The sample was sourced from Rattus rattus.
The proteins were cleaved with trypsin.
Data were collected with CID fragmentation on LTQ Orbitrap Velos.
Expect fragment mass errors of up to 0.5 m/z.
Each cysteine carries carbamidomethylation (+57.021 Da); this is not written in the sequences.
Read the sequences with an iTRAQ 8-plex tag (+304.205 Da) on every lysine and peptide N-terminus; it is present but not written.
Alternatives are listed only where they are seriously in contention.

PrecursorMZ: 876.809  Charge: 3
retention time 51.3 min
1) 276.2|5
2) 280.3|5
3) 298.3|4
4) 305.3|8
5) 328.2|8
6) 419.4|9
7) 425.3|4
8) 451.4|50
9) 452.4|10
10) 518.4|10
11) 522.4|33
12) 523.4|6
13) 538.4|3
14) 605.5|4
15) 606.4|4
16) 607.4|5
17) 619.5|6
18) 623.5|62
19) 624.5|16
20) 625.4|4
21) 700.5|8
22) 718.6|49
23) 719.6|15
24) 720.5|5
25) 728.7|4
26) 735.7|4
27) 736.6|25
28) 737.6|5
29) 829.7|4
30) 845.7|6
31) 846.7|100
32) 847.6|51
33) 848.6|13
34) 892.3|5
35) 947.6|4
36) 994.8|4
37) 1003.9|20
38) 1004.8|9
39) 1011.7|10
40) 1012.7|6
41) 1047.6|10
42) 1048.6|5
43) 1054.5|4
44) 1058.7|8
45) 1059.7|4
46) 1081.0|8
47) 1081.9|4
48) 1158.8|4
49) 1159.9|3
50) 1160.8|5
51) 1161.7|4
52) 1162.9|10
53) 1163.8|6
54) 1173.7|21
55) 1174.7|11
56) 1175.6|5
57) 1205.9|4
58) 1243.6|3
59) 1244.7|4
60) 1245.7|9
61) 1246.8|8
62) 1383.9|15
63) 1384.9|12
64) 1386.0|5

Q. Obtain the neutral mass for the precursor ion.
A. A neutral mass of 2627.405 Da follows from (m/z − 1.00728) × 3.

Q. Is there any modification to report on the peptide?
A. Yes, this peptide has oxidation on M13.

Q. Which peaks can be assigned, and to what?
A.
ion	m/z
y1	451.4
y2	522.4
y3	623.5
y4	736.6
y6	1011.7
y7	1158.8
y8	1245.7
y10^2	728.7
y13^2	892.3
b1	419.4
b2	518.4
b3	619.5
b4	718.6
b5	846.7
b7	1058.7
b8	1173.7
b10	1383.9
b15^2	1003.9
y3-18	605.5
b4-18	700.5
b5-17	829.7
y1+i	452.4
y2+i	523.4
y3+i	624.5
y4+i	737.6
b5+i	847.6
y6+i	1012.7
b7+i	1059.7
y7+i	1159.9
b8+i	1174.7
y8+i	1246.8
b10+i	1384.9

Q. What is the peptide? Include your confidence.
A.
#1 NVTVQPDDPISFM[Oxidation]QLTAK - high

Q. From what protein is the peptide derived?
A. Coatomer subunit beta (Copb1, P23514, Rattus norvegicus), residues 662 to 679.